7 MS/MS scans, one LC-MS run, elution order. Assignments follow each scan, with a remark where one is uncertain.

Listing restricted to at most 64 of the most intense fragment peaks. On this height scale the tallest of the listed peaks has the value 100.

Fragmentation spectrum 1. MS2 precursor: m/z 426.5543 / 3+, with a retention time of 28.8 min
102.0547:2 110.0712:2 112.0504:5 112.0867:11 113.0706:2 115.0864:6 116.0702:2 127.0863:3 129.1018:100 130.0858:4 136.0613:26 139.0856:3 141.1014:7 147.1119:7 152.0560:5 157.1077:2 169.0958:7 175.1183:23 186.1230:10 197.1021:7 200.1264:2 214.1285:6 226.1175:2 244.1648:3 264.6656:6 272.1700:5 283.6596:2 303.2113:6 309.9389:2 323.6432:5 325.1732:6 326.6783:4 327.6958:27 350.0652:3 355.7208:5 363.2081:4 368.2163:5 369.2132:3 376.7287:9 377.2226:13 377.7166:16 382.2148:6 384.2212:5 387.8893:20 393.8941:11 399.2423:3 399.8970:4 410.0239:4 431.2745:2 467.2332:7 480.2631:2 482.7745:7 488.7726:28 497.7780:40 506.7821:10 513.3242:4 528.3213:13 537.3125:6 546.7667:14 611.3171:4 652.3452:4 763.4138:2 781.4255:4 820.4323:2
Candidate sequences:
1) GKGRPSS[+79.9663]PQKR | 0.85
2) GKGRPS[+79.9663]SPQKR | 0.10
Mass error: +0.7 ppm
Fragment ions under the best match:
102.0547 2 unknown
110.0712 2 unknown
112.0504 5 unknown
112.0867 11 R-17 immonium
113.0706 2 b3-18^2+
115.0864 6 unknown
116.0702 2 unknown
127.0863 3 unknown
129.1018 100 unknown
130.0858 4 unknown
136.0613 26 unknown
139.0856 3 unknown
141.1014 7 unknown
147.1119 7 unknown
152.0560 5 unknown
157.1077 2 y1-18
169.0958 7 b2-17
175.1183 23 y1
186.1230 10 b2
197.1021 7 unknown
200.1264 2 b4^2+
214.1285 6 unknown
226.1175 2 b3-17
244.1648 3 unknown
264.6656 6 y4^2+
272.1700 5 unknown
283.6596 2 unknown
303.2113 6 y2
309.9389 2 unknown
323.6432 5 unknown
325.1732 6 unknown
326.6783 4 b7-98^2+
327.6958 27 unknown
350.0652 3 unknown
355.7208 5 unknown
363.2081 4 unknown
368.2163 5 unknown
369.2132 3 unknown
376.7287 9 unknown
377.2226 13 unknown
377.7166 16 unknown
382.2148 6 b4-17
384.2212 5 unknown
387.8893 20 unknown
393.8941 11 precursor-98^3+
399.2423 3 b4
399.8970 4 unknown
410.0239 4 unknown
431.2745 2 y3
467.2332 7 unknown
480.2631 2 unknown
482.7745 7 unknown
488.7726 28 unknown
497.7780 40 y9-98^2+
506.7821 10 unknown
513.3242 4 unknown
528.3213 13 y4
537.3125 6 unknown
546.7667 14 y9^2+
611.3171 4 unknown
652.3452 4 b7-98
763.4138 2 unknown
781.4255 4 y7-98
820.4323 2 unknown

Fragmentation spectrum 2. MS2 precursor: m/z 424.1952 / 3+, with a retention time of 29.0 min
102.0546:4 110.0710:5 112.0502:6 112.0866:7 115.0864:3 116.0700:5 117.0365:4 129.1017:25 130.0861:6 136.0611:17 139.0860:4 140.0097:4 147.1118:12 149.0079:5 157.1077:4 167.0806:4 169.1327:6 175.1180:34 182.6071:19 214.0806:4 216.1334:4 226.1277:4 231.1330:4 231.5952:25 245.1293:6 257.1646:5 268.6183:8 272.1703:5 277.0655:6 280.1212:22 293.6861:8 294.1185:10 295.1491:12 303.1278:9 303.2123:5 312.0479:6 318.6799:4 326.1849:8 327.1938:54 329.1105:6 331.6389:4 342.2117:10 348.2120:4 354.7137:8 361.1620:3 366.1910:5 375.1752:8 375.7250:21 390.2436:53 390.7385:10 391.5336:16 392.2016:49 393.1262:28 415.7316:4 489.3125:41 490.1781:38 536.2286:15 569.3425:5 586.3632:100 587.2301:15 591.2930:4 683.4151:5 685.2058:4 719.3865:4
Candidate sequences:
1) S[+79.9663]RS[+79.9663]PPPVSKR | 0.99
Mass error: +0.4 ppm; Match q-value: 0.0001
Fragment ions:
102.0546 4 unknown
110.0710 5 unknown
112.0502 6 unknown
112.0866 7 R-17 immonium
115.0864 3 unknown
116.0700 5 unknown
117.0365 4 unknown
129.1017 25 unknown
130.0861 6 unknown
136.0611 17 unknown
139.0860 4 unknown
140.0097 4 a1
147.1118 12 unknown
149.0079 5 unknown
157.1077 4 y1-18
167.0806 4 unknown
169.1327 6 unknown
175.1180 34 y1
182.6071 19 unknown
214.0806 4 unknown
216.1334 4 int SK
226.1277 4 b2-98
231.1330 4 unknown
231.5952 25 unknown
245.1293 6 unknown
257.1646 5 unknown
268.6183 8 unknown
272.1703 5 unknown
277.0655 6 unknown
280.1212 22 unknown
293.6861 8 y5^2+
294.1185 10 b5-98^2+
295.1491 12 unknown
303.1278 9 unknown
303.2123 5 y2
312.0479 6 unknown
318.6799 4 unknown
326.1849 8 unknown
327.1938 54 unknown
329.1105 6 unknown
331.6389 4 unknown
342.2117 10 y6^2+
348.2120 4 unknown
354.7137 8 unknown
361.1620 3 unknown
366.1910 5 unknown
375.1752 8 unknown
375.7250 21 unknown
390.2436 53 y3
390.7385 10 y7^2+
391.5336 16 precursor-98^3+
392.2016 49 unknown
393.1262 28 b3-98
415.7316 4 unknown
489.3125 41 y4
490.1781 38 b4-98
536.2286 15 unknown
569.3425 5 y5-17
586.3632 100 y5
587.2301 15 b5-98
591.2930 4 unknown
683.4151 5 y6
685.2058 4 b5
719.3865 4 unknown

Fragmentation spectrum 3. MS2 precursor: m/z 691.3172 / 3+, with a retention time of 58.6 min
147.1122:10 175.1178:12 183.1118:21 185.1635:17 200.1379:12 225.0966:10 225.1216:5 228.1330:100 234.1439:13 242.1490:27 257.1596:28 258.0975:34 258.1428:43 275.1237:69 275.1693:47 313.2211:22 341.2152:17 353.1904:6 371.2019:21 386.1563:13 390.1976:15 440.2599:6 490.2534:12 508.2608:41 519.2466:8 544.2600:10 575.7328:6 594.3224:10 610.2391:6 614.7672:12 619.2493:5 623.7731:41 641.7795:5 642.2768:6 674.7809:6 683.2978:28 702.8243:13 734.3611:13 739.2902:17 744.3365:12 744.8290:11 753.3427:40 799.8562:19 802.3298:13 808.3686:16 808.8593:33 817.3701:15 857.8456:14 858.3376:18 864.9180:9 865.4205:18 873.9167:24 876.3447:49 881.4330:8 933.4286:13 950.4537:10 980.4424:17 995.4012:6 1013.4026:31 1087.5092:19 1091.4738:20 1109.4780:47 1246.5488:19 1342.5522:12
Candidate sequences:
1) AGVIQTSTEHS[+79.9663]FSKEDQK | 0.98
Mass error: +1.9 ppm; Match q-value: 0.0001
Fragment ions:
147.1122 10 y1
175.1178 12 unknown
183.1118 21 unknown
185.1635 17 unknown
200.1379 12 a3
225.0966 10 unknown
225.1216 5 unknown
228.1330 100 b3
234.1439 13 unknown
242.1490 27 unknown
257.1596 28 y2-18
258.0975 34 unknown
258.1428 43 y2-17
275.1237 69 unknown
275.1693 47 y2
313.2211 22 a4
341.2152 17 b4
353.1904 6 unknown
371.2019 21 unknown
386.1563 13 unknown
390.1976 15 y3
440.2599 6 unknown
490.2534 12 unknown
508.2608 41 unknown
519.2466 8 unknown
544.2600 10 y9-98^2+
575.7328 6 unknown
594.3224 10 unknown
610.2391 6 unknown
614.7672 12 unknown
619.2493 5 unknown
623.7731 41 unknown
641.7795 5 unknown
642.2768 6 unknown
674.7809 6 unknown
683.2978 28 unknown
702.8243 13 y12-98^2+
734.3611 13 y6
739.2902 17 unknown
744.3365 12 unknown
744.8290 11 unknown
753.3427 40 y13-98^2+
799.8562 19 unknown
802.3298 13 y13^2+
808.3686 16 unknown
808.8593 33 unknown
817.3701 15 y14-98^2+
857.8456 14 y14-17^2+
858.3376 18 unknown
864.9180 9 unknown
865.4205 18 unknown
873.9167 24 y15-98^2+
876.3447 49 unknown
881.4330 8 y7
933.4286 13 unknown
950.4537 10 y8-98
980.4424 17 unknown
995.4012 6 unknown
1013.4026 31 unknown
1087.5092 19 y9-98
1091.4738 20 unknown
1109.4780 47 unknown
1246.5488 19 unknown
1342.5522 12 unknown
Likely also present: HHEDEIDHHSK, 2+, precursor 692.31. Ions: y2 234.1439, b2 275.1237, y3 371.2019, y4 508.2608, b7 876.3447, y8 980.4424, b8 1013.4026, y9 1109.4780

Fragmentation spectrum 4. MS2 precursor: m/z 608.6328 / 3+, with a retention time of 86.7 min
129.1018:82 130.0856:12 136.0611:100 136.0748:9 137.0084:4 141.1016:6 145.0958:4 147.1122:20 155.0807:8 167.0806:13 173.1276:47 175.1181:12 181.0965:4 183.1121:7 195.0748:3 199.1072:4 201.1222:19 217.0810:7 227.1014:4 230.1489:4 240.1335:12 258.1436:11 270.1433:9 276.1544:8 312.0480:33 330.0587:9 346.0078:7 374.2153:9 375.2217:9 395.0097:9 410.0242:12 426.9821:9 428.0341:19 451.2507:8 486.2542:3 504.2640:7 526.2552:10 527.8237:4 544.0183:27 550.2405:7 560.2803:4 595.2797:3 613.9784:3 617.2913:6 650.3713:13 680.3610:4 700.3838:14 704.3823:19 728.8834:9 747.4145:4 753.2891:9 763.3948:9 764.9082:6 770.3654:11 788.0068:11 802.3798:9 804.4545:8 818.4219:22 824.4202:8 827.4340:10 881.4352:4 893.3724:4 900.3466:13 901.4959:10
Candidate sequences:
1) SLS[+79.9663]PGKENINSLEVEK | 0.99
Mass error: +2.8 ppm; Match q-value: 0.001
Fragment ions:
129.1018 82 y1-18
130.0856 12 y1-17
136.0611 100 unknown
136.0748 9 unknown
137.0084 4 unknown
141.1016 6 unknown
145.0958 4 unknown
147.1122 20 y1
155.0807 8 unknown
167.0806 13 unknown
173.1276 47 a2
175.1181 12 unknown
181.0965 4 unknown
183.1121 7 b2-18
195.0748 3 unknown
199.1072 4 unknown
201.1222 19 b2
217.0810 7 unknown
227.1014 4 unknown
230.1489 4 unknown
240.1335 12 unknown
258.1436 11 y2-18
270.1433 9 b3-98
276.1544 8 y2
312.0480 33 unknown
330.0587 9 unknown
346.0078 7 unknown
374.2153 9 unknown
375.2217 9 y3
395.0097 9 unknown
410.0242 12 unknown
426.9821 9 unknown
428.0341 19 unknown
451.2507 8 unknown
486.2542 3 y4-18
504.2640 7 y4
526.2552 10 unknown
527.8237 4 unknown
544.0183 27 unknown
550.2405 7 unknown
560.2803 4 unknown
595.2797 3 unknown
613.9784 3 unknown
617.2913 6 unknown
650.3713 13 unknown
680.3610 4 y12^2+
700.3838 14 unknown
704.3823 19 y6
728.8834 9 y13^2+
747.4145 4 unknown
753.2891 9 unknown
763.3948 9 y14-98^2+
764.9082 6 unknown
770.3654 11 unknown
788.0068 11 unknown
802.3798 9 unknown
804.4545 8 unknown
818.4219 22 y7
824.4202 8 unknown
827.4340 10 unknown
881.4352 4 unknown
893.3724 4 b8
900.3466 13 unknown
901.4959 10 unknown

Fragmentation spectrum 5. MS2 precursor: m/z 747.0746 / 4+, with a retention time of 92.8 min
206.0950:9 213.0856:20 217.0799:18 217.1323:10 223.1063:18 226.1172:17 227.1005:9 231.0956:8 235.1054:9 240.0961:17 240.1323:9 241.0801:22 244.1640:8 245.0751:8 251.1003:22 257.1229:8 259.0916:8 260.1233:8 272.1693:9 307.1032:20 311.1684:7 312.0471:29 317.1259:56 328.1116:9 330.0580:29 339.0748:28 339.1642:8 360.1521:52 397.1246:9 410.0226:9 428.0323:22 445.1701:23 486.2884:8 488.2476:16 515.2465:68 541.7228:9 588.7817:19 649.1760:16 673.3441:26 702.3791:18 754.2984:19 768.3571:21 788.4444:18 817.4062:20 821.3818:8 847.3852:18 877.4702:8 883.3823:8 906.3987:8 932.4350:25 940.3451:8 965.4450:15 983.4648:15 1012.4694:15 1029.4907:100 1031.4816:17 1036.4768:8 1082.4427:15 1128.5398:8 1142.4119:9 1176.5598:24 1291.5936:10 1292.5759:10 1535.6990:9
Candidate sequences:
1) MGQAGS[+79.9663]TISNSHAQPFDFPDDNQNAKK | 0.30
2) MGQAGSTIS[+79.9663]NSHAQPFDFPDDNQNAKK | 0.25
3) MGQAGST[+79.9663]ISNSHAQPFDFPDDNQNAKK | 0.15
4) MGQAGSTISNS[+79.9663]HAQPFDFPDDNQNAKK | 0.15
Fragment ions under the best match:
206.0950 9 unknown
213.0856 20 unknown
217.0799 18 unknown
217.1323 10 unknown
223.1063 18 unknown
226.1172 17 unknown
227.1005 9 unknown
231.0956 8 unknown
235.1054 9 unknown
240.0961 17 unknown
240.1323 9 unknown
241.0801 22 unknown
244.1640 8 unknown
245.0751 8 unknown
251.1003 22 unknown
257.1229 8 int GQA
259.0916 8 unknown
260.1233 8 unknown
272.1693 9 unknown
307.1032 20 unknown
311.1684 7 unknown
312.0471 29 unknown
317.1259 56 b3
328.1116 9 int PDD
330.0580 29 unknown
339.0748 28 unknown
339.1642 8 unknown
360.1521 52 int PFD
397.1246 9 unknown
410.0226 9 unknown
428.0323 22 unknown
445.1701 23 unknown
486.2884 8 unknown
488.2476 16 unknown
515.2465 68 y9^2+
541.7228 9 unknown
588.7817 19 y10^2+
649.1760 16 unknown
673.3441 26 unknown
702.3791 18 y6
754.2984 19 unknown
768.3571 21 y13^2+
788.4444 18 unknown
817.4062 20 y7
821.3818 8 unknown
847.3852 18 unknown
877.4702 8 unknown
883.3823 8 unknown
906.3987 8 unknown
932.4350 25 y8
940.3451 8 unknown
965.4450 15 unknown
983.4648 15 unknown
1012.4694 15 y9-17
1029.4907 100 y9
1031.4816 17 unknown
1036.4768 8 unknown
1082.4427 15 unknown
1128.5398 8 unknown
1142.4119 9 unknown
1176.5598 24 y10
1291.5936 10 y11
1292.5759 10 unknown
1535.6990 9 y13

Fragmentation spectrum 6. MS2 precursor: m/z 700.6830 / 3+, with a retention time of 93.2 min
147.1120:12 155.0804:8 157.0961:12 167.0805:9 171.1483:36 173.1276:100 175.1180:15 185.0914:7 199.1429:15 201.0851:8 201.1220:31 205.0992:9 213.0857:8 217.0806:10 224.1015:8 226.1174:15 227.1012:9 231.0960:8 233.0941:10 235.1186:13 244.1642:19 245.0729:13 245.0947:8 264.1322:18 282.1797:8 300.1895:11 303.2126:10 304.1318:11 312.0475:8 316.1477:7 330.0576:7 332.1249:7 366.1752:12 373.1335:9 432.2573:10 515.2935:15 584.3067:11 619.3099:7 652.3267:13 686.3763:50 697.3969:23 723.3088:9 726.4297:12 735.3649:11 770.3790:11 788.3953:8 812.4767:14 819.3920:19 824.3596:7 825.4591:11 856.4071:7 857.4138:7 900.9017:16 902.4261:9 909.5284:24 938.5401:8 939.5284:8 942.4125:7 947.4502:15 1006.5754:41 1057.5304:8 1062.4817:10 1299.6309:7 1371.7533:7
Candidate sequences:
1) VVTMAEPGAAS[+79.9663]PPPPARFPK | 0.90
Mass error: -0.2 ppm; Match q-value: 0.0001
Fragment ions:
147.1120 12 y1
155.0804 8 unknown
157.0961 12 unknown
167.0805 9 unknown
171.1483 36 a2
173.1276 100 unknown
175.1180 15 unknown
185.0914 7 unknown
199.1429 15 b2
201.0851 8 unknown
201.1220 31 unknown
205.0992 9 unknown
213.0857 8 unknown
217.0806 10 unknown
224.1015 8 unknown
226.1174 15 int PGA
227.1012 9 unknown
231.0960 8 unknown
233.0941 10 unknown
235.1186 13 unknown
244.1642 19 y2
245.0729 13 unknown
245.0947 8 unknown
264.1322 18 unknown
282.1797 8 b3-18
300.1895 11 b3
303.2126 10 unknown
304.1318 11 int TMA
312.0475 8 unknown
316.1477 7 unknown
330.0576 7 unknown
332.1249 7 int MAE
366.1752 12 unknown
373.1335 9 unknown
432.2573 10 unknown
515.2935 15 unknown
584.3067 11 unknown
619.3099 7 unknown
652.3267 13 unknown
686.3763 50 y14-98^2+
697.3969 23 unknown
723.3088 9 unknown
726.4297 12 unknown
735.3649 11 y14^2+
770.3790 11 unknown
788.3953 8 unknown
812.4767 14 y7
819.3920 19 unknown
824.3596 7 unknown
825.4591 11 unknown
856.4071 7 b9
857.4138 7 b9 isotope
900.9017 16 unknown
902.4261 9 unknown
909.5284 24 y8
938.5401 8 unknown
939.5284 8 unknown
942.4125 7 unknown
947.4502 15 unknown
1006.5754 41 y9
1057.5304 8 unknown
1062.4817 10 unknown
1299.6309 7 unknown
1371.7533 7 y14-98

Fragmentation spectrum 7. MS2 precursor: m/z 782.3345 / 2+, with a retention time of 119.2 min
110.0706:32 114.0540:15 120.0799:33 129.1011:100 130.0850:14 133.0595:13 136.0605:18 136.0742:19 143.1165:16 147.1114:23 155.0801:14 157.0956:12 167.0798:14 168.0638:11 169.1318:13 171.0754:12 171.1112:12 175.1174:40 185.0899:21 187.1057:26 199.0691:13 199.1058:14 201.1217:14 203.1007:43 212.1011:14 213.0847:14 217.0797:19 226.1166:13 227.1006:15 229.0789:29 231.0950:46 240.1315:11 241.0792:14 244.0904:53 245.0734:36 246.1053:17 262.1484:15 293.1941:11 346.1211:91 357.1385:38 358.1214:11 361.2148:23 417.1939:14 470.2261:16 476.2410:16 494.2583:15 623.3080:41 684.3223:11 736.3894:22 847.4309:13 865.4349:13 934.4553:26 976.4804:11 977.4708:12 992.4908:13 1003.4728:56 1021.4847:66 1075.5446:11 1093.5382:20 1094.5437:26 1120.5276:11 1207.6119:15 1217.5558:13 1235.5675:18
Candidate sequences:
1) TEDVSS[+79.9663]EIFDVSR | 0.90
2) TEDVS[+79.9663]SEIFDVSR | 0.10
Mass error: +2.7 ppm
Fragment ions under the best match:
110.0706 32 unknown
114.0540 15 unknown
120.0799 33 F immonium
129.1011 100 unknown
130.0850 14 unknown
133.0595 13 unknown
136.0605 18 unknown
136.0742 19 unknown
143.1165 16 unknown
147.1114 23 unknown
155.0801 14 unknown
157.0956 12 unknown
167.0798 14 unknown
168.0638 11 unknown
169.1318 13 unknown
171.0754 12 unknown
171.1112 12 unknown
175.1174 40 y1
185.0899 21 unknown
187.1057 26 unknown
199.0691 13 unknown
199.1058 14 unknown
201.1217 14 unknown
203.1007 43 a2
212.1011 14 unknown
213.0847 14 b2-18
217.0797 19 unknown
226.1166 13 unknown
227.1006 15 unknown
229.0789 29 unknown
231.0950 46 b2
240.1315 11 unknown
241.0792 14 unknown
244.0904 53 unknown
245.0734 36 unknown
246.1053 17 unknown
262.1484 15 y2
293.1941 11 unknown
346.1211 91 b3
357.1385 38 unknown
358.1214 11 unknown
361.2148 23 y3
417.1939 14 unknown
470.2261 16 unknown
476.2410 16 y4
494.2583 15 unknown
623.3080 41 y5
684.3223 11 unknown
736.3894 22 y6
847.4309 13 unknown
865.4349 13 y7
934.4553 26 y8-98
976.4804 11 unknown
977.4708 12 unknown
992.4908 13 unknown
1003.4728 56 unknown
1021.4847 66 y9-98
1075.5446 11 unknown
1093.5382 20 unknown
1094.5437 26 unknown
1120.5276 11 unknown
1207.6119 15 unknown
1217.5558 13 unknown
1235.5675 18 y11-98

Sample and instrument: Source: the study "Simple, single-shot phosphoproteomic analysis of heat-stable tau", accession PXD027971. Species in the dataset: Macaca mulatta and Rattus norvegicus. Digestion was done with trypsin. Data acquired on Q Exactive.